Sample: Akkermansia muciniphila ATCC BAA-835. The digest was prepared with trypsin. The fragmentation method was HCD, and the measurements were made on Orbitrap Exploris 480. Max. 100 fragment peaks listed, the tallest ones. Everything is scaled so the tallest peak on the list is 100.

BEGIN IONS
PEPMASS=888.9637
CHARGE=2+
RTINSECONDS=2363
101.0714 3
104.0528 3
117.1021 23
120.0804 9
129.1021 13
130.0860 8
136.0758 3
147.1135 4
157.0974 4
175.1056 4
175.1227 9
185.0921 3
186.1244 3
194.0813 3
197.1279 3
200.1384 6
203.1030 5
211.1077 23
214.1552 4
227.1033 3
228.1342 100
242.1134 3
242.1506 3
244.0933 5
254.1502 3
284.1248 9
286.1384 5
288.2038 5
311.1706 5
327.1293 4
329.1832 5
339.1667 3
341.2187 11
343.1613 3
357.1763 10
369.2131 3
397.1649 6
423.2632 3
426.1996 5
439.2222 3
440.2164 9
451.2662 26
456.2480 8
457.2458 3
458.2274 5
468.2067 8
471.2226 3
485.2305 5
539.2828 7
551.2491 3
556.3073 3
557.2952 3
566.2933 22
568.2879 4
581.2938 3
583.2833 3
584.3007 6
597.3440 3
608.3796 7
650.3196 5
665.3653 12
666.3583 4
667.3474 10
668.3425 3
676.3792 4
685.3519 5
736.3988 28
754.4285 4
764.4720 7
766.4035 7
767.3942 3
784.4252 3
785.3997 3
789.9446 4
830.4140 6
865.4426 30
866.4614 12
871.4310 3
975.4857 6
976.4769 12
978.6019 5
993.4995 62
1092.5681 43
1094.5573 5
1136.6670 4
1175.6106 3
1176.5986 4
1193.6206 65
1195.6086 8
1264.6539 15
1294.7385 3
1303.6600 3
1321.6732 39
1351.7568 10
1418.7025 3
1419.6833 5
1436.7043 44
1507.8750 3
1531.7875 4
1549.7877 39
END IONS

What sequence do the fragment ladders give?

Since the precursor at m/z 888.9637 has charge 2+, its neutral mass is 1775.913 Da.

We read the y series from the C-terminus, starting from water plus a proton (19.018):
y2 288.2038: +269.1860 = a mass that would fit L/I + R
y3 451.2662: +163.0624 = Y
y4 566.2933: +115.0271 = D
y5 665.3653: +99.0720 = V
y6 736.3988: +71.0335 = A
y7 865.4426: +129.0438 = E
y8 993.4995: +128.0569 = Q
y9 1092.5681: +99.0686 = V
y10 1193.6206: +101.0525 = T
y11 1264.6539: +71.0333 = A
y12 1321.6732: +57.0193 = G
y13 1436.7043: +115.0311 = D
y14 1549.7877: +113.0834 = L/I
Whole peptide (MH+) minus the last y ion: 227.13 = a mass that would fit A + R, or L/I + N, or Q + V

The b-ion series, read from the N-terminus, with a start of 1.007 (one proton):
b2 228.1342: +227.1269 = a mass that would fit A + R, or L/I + N, or Q + V
b3 341.2187: +113.0845 = L/I
b4 456.2480: +115.0293 = D
b? 584.3007: +128.0527 = a mass that would fit Q, or A + G
b? 685.3519: +101.0512 = T
b? 784.4252: +99.0733 = V

Partial sequence: [227.1269]LDGATVQEAVDY[269.1860]. Leu and Ile weigh the same, so both are written L.

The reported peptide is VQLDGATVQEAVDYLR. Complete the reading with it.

Gap 227.1269 -> VQ (227.127)
Gap 269.1860 -> LR (269.185)
The whole peptide comes to 1775.905 Da, against 1775.913 measured.

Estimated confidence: 99%
Peak labels:
* 101.0714 = Q immonium
* 136.0758 = Y immonium
* 200.1384 = a2
* 211.1077 = b2-NH3
* 214.1552 = internal QL-CO
* 228.1342 = b2
* 242.1506 = internal QL
* 244.0933 = internal DGA
* 286.1384 = internal LDG
* 288.2038 = y2
* 311.1706 = internal TVQ-H2O
* 329.1832 = internal TVQ
* 341.2187 = b3
* 357.1763 = internal QLD
* 439.2222 = b4-NH3
* 451.2662 = y3
* 456.2480 = b4
* 458.2274 = internal TVQE
* 556.3073 = a6
* 566.2933 = y4
* 584.3007 = b6
* 665.3653 = y5
* 667.3474 = b7-H2O
* 685.3519 = b7
* 736.3988 = y6
* 766.4035 = b8-H2O
* 767.3942 = b8-NH3
* 784.4252 = b8
* 830.4140 = y15-H2O²⁺
* 865.4426 = y7
* 975.4857 = y8-H2O
* 976.4769 = y8-NH3
* 993.4995 = y8
* 1092.5681 = y9
* 1094.5573 = b11-H2O
* 1175.6106 = y10-H2O
* 1176.5986 = y10-NH3
* 1193.6206 = y10
* 1264.6539 = y11
* 1303.6600 = y12-H2O
* 1321.6732 = y12
* 1418.7025 = y13-H2O
* 1419.6833 = y13-NH3
* 1436.7043 = y13
* 1531.7875 = y14-H2O
* 1549.7877 = y14